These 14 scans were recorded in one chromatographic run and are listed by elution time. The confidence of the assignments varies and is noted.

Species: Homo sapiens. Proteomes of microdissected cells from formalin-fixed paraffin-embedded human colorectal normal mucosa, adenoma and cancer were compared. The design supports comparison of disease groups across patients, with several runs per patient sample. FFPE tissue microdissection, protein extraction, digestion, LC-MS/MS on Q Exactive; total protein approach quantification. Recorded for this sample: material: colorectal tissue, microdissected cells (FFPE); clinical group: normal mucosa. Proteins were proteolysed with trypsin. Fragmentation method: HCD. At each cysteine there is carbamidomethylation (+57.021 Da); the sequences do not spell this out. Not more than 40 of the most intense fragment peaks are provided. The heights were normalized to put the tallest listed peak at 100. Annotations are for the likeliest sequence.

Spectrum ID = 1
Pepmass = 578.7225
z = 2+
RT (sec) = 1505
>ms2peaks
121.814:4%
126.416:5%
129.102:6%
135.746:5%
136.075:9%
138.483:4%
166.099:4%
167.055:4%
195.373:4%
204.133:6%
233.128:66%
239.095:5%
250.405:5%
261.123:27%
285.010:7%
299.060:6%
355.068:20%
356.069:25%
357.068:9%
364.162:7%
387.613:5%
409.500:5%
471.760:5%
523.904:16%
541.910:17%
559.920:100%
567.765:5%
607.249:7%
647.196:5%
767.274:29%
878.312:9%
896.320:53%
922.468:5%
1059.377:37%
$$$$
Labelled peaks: none
Match: not identified

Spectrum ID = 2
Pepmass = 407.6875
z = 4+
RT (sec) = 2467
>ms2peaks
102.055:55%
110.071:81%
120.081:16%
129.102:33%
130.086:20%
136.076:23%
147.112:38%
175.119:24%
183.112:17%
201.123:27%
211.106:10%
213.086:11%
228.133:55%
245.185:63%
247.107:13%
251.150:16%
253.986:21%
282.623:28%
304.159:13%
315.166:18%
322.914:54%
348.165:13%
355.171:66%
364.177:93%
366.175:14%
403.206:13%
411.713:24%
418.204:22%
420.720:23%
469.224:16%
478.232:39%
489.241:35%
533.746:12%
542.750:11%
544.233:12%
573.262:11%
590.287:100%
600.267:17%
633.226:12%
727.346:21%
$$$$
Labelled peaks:
mz,ion
175.119,y1
304.159,y2
418.204,y3
489.241,y4
590.287,y5
727.346,y6
364.177,y6++
420.720,y7++
478.232,y8++
542.750,y9++
600.267,y10++
228.133,b2
315.166,b3
544.233,b5
573.262,y5-NH3
355.171,y6-H2O++
411.713,y7-H2O++
469.224,y8-H2O++
533.746,y9-H2O++
211.106,b2-NH3
251.150,IH internal
366.175,DIH internal
102.055,immonium E
110.071,immonium H
Match: LNSNDEDIHTANER
Chance of being right: 99%

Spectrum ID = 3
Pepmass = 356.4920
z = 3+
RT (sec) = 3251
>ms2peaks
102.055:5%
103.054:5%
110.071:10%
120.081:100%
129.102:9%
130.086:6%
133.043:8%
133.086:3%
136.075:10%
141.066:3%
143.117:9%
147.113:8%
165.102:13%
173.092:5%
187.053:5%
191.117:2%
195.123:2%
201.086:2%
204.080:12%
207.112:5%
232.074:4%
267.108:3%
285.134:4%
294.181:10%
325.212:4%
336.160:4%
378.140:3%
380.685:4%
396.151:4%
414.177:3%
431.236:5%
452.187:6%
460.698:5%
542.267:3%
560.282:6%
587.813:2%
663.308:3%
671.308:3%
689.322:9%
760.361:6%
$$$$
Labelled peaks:
mz,ion
147.113,y1
294.181,y2
431.236,y3
560.282,y4
689.322,y5
760.361,y6
380.685,y6++
460.698,y7++
129.102,y1-H2O
130.086,y1-NH3
542.267,y4-H2O
671.308,y5-H2O
336.160,y5-H2O++
452.187,y7-NH3++
173.092,AE-CO internal
201.086,AE internal
204.080,CA-CO internal
232.074,CA internal
267.108,EH internal
285.134,HF internal
378.140,EEH-H2O internal
396.151,EEH internal
414.177,EHF internal
102.055,immonium E
110.071,immonium H
120.081,immonium F
133.043,immonium C(cam)
Match: FCAEEHFK
Chance of being right: 99%

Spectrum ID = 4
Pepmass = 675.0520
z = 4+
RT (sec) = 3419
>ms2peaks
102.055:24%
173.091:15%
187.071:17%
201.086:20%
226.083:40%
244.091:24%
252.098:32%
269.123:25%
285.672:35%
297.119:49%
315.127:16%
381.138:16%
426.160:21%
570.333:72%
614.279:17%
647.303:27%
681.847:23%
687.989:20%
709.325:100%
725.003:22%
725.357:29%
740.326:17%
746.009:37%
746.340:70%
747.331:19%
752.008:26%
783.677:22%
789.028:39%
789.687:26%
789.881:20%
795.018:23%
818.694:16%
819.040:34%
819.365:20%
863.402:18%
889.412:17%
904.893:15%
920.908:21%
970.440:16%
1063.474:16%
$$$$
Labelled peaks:
mz,ion
570.333,y5
285.672,y5++
681.847,y12++
725.357,y13++
789.881,y14++
863.402,y15++
920.908,y16++
614.279,y16+++
970.440,y17++
647.303,y17+++
1063.474,y19++
709.325,y19+++
752.008,y20+++
795.018,y21+++
818.694,y22+++
244.091,b2
315.127,b3
226.083,b2-H2O
297.119,b3-H2O
426.160,b4-H2O
102.055,a1
173.091,AE-CO internal
187.071,GE internal
201.086,AE internal
Match: ENAEQGEVDM[+15.9949]ESHRNANAEPAVQR
Chance of being right: 90%

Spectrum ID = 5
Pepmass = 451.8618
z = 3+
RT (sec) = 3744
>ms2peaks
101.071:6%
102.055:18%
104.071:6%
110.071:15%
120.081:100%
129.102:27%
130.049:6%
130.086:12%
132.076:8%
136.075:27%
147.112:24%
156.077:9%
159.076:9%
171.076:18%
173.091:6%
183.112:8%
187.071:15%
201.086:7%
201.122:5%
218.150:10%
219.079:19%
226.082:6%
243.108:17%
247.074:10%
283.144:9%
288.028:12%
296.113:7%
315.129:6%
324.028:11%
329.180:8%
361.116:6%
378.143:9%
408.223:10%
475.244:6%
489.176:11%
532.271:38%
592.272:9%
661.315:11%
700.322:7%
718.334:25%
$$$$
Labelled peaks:
mz,ion
147.112,y1
218.150,y2
475.244,y4
532.271,y5
661.315,y6
718.334,y7
247.074,b2
361.116,b3
489.176,b4
129.102,y1-H2O
130.086,y1-NH3
201.122,y2-NH3
329.180,y3-NH3
700.322,y7-H2O
219.079,a2
159.076,GE-CO internal
187.071,GE internal
243.108,NQ internal
315.129,GEQ internal
101.071,immonium Q
102.055,immonium E
120.081,immonium F
Match: DMNQFGEGEQAK
Chance of being right: 99%

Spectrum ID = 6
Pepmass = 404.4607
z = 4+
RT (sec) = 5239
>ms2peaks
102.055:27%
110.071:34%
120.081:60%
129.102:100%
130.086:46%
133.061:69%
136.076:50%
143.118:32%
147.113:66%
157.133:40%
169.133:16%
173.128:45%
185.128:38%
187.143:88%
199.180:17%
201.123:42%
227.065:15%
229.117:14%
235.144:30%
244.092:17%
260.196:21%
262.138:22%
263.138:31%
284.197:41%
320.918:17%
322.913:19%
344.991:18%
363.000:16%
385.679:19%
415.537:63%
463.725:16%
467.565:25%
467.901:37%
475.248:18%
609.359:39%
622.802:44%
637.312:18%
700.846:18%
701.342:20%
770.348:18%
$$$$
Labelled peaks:
mz,ion
147.113,y1
262.138,y2
475.248,y4
622.802,y10++
415.537,y10+++
700.846,y12++
467.565,y12+++
129.102,y1-H2O
130.086,y1-NH3
187.143,a2
110.071,immonium H
120.081,immonium F
467.901,y12+++ isotope
701.342,y12++ isotope
Match: TIGVHDRVFDVNDK
Chance of being right: 90%

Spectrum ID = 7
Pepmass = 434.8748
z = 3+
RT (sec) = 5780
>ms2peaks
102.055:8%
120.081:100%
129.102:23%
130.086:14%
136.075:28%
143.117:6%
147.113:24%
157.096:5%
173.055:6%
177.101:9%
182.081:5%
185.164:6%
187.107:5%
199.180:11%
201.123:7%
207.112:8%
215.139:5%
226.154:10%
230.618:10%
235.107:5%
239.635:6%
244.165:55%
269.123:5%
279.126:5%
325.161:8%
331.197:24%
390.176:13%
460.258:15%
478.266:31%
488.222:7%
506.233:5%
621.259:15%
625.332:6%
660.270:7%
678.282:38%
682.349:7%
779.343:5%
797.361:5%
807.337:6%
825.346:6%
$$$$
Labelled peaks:
mz,ion
147.113,y1
244.165,y2
331.197,y3
478.266,y4
239.635,y4++
625.332,y5
682.349,y6
506.233,b4
621.259,b5
678.282,b6
825.346,b7
129.102,y1-H2O
130.086,y1-NH3
226.154,y2-H2O
157.096,y3-H2O++
460.258,y4-H2O
269.123,b2-NH3
325.161,b3-H2O
488.222,b4-H2O
660.270,b6-H2O
807.337,b7-H2O
102.055,a1
173.055,DG internal
207.112,FS-CO internal
235.107,FS internal
120.081,immonium F
136.075,immonium Y
Match: ERGYDGFFSPK
Chance of being right: 70%
Could also be: ERGYN[+0.9840]GFFSPK [20%]
More than one peptide fits the precursor and some of the fragments.

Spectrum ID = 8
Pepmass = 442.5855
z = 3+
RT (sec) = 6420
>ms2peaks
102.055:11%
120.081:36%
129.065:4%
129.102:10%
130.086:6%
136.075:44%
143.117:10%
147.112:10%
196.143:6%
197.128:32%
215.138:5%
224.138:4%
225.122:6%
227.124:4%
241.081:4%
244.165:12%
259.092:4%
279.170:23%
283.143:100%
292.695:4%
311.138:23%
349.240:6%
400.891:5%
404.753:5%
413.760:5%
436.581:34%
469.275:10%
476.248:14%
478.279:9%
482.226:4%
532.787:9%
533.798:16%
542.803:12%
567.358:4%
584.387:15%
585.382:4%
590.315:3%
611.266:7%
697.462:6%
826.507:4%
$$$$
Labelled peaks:
mz,ion
147.112,y1
244.165,y2
584.387,y5
292.695,y5++
697.462,y6
349.240,y6++
826.507,y7
413.760,y7++
478.279,y8++
542.803,y9++
590.315,b10++
129.102,y1-H2O
130.086,y1-NH3
567.358,y5-NH3
404.753,y7-H2O++
469.275,y8-H2O++
533.798,y9-H2O++
224.138,b2-H2O
225.122,b2-NH3
482.226,b4-H2O
611.266,b5-H2O
476.248,b8-H2O++
532.787,b9-H2O++
436.581,p-H2O+++
102.055,immonium E
Match: QLEEEIARLPK
Chance of being right: 99%

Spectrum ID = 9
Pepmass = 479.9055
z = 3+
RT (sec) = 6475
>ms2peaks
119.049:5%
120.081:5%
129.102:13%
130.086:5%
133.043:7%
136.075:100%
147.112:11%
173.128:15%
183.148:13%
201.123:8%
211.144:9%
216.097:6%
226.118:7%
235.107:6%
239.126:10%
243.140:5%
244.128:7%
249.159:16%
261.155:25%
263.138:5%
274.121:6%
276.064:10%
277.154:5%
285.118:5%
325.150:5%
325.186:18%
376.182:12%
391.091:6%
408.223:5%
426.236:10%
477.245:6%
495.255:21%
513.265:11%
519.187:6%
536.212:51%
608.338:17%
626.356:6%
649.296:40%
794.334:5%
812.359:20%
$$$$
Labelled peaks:
mz,ion
147.112,y1
261.155,y2
376.182,y3
536.212,y4
649.296,y5
325.150,y5++
812.359,y6
211.144,b2
325.186,b3
426.236,b4
513.265,b5
626.356,b6
129.102,y1-H2O
130.086,y1-NH3
244.128,y2-NH3
519.187,y4-NH3
408.223,b4-H2O
495.255,b5-H2O
608.338,b6-H2O
183.148,a2
173.128,SL-CO internal
201.123,SL internal
216.097,NT internal
249.159,LY-CO internal
274.121,LC internal
276.064,CD internal
277.154,LY internal
133.043,immonium C(cam)
136.075,immonium Y
Match: PINTSLYLCDNK
Chance of being right: 99%

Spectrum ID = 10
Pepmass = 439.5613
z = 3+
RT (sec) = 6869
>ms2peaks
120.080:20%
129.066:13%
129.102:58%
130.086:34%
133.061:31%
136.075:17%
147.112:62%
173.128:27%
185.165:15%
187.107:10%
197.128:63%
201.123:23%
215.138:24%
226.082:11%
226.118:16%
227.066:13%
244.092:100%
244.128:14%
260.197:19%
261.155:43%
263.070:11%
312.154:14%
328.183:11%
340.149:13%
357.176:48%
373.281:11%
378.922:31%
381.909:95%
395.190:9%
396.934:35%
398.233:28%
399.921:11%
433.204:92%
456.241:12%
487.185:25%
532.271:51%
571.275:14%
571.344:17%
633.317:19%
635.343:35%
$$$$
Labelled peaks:
mz,ion
147.112,y1
261.155,y2
433.204,y4
532.271,y5
633.317,y6
244.092,b2
357.176,b3
456.241,b4
571.275,b5
129.102,y1-H2O
130.086,y1-NH3
244.128,y2-NH3
226.082,b2-H2O
227.066,b2-NH3
340.149,b3-NH3
173.128,TV-CO internal
197.128,LT-H2O internal
201.123,TV internal
215.138,LT internal
328.183,IVD internal
Match: DQIVDLTVGN[+0.9840]NK
Chance of being right: 95%
Could also be: DQIVDLTVGNN[+0.9840]K [5%]
Localization is not certain.

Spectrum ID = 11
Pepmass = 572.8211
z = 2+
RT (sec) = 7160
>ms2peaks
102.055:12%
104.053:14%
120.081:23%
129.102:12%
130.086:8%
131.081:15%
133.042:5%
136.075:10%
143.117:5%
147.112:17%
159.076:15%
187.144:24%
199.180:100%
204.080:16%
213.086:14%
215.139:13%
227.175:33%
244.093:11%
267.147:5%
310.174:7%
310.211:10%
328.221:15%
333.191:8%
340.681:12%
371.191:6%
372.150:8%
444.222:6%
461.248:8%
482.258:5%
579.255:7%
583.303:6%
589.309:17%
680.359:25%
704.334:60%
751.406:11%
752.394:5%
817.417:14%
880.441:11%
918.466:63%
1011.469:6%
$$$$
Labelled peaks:
mz,ion
147.112,y1
333.191,y2
461.248,y3
589.309,y4
704.334,y5
817.417,y6
918.466,y7
227.175,b2
328.221,b3
129.102,y1-H2O
130.086,y1-NH3
444.222,y3-NH3
310.211,b3-H2O
199.180,a2
187.144,IT-CO internal
215.139,IT internal
244.093,N[+0.9840]Q internal
372.150,N[+0.9840]QQ internal
Match: LITIN[+0.9840]QQWK
Chance of being right: 95%
Probable second peptide in the scan: SAVGFNEMEAPTTAYK (3+), giving b2 159.076, y2 310.174, y4 482.258, y5 583.303, y6 680.359, y8 880.441

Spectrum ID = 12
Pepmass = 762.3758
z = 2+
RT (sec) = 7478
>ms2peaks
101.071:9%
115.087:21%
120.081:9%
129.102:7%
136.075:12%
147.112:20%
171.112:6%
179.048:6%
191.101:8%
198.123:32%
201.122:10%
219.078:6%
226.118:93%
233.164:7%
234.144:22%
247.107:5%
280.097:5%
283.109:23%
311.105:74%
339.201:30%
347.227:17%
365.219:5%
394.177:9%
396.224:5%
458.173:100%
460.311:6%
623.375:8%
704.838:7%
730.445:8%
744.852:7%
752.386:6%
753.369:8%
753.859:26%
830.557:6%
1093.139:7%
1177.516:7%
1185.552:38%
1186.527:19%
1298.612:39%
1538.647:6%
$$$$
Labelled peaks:
mz,ion
147.112,y1
234.144,y2
347.227,y3
460.311,y4
623.375,y5
1185.552,y10
226.118,b2
339.201,b3
396.224,b4
1177.516,b10
129.102,y1-H2O
704.838,y12-H2O++
198.123,a2
753.369,p-H2O++
753.859,p-NH3++
171.112,LG internal
201.122,LS internal
101.071,immonium Q
136.075,immonium Y
Match: PQLGCTEDYLLSK
Chance of being right: 99%

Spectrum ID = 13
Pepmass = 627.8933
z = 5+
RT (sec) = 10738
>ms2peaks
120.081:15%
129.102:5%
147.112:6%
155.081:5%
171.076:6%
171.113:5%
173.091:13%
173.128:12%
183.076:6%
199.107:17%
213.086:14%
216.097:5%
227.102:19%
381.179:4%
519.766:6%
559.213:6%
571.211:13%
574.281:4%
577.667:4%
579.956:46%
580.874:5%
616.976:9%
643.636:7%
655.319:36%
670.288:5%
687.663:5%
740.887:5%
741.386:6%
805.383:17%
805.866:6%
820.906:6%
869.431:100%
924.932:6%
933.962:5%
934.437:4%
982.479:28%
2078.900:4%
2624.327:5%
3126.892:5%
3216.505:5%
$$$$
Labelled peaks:
mz,ion
147.112,y1
740.887,y12++
820.906,y13++
869.431,y14++
579.956,y14+++
933.962,y15++
982.479,y16++
655.319,y16+++
559.213,b5
129.102,y1-H2O
183.076,b2-H2O
381.179,b4-H2O
173.091,a2
171.113,PT-CO internal
199.107,PT internal
213.086,PD internal
216.097,TN internal
227.102,PE internal
670.288,PTCPDV internal
741.386,y12++ isotope
Match: EAPTCPDVSTNPEPCSLNPHRRSWAEK
Chance of being right: 90%

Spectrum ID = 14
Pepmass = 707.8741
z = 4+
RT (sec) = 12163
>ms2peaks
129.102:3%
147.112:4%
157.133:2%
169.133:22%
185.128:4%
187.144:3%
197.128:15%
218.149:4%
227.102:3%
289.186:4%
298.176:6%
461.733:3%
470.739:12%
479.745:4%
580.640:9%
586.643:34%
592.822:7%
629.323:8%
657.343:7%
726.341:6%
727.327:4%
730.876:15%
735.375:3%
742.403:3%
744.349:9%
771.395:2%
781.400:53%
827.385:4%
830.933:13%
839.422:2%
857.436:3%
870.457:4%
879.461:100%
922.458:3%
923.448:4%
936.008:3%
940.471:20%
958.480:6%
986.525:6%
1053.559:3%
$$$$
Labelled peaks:
mz,ion
147.112,y1
218.149,y2
289.186,y3
629.323,y7
742.403,y8
592.822,y12++
657.343,y13++
730.876,y14++
781.400,y15++
830.933,y16++
879.461,y17++
586.643,y17+++
936.008,y18++
986.525,y19++
185.128,b2
744.349,b7
857.436,b8
958.480,b9
129.102,y1-H2O
726.341,b7-H2O
727.327,b7-NH3
839.422,b8-H2O
940.471,b9-H2O
1053.559,b10-H2O
157.133,a2
169.133,PV-CO internal
197.128,PV internal
227.102,PE internal
298.176,PVT internal
Match: LATQSNEITIPVTFESRAQLGGPEAAK
Chance of being right: 99%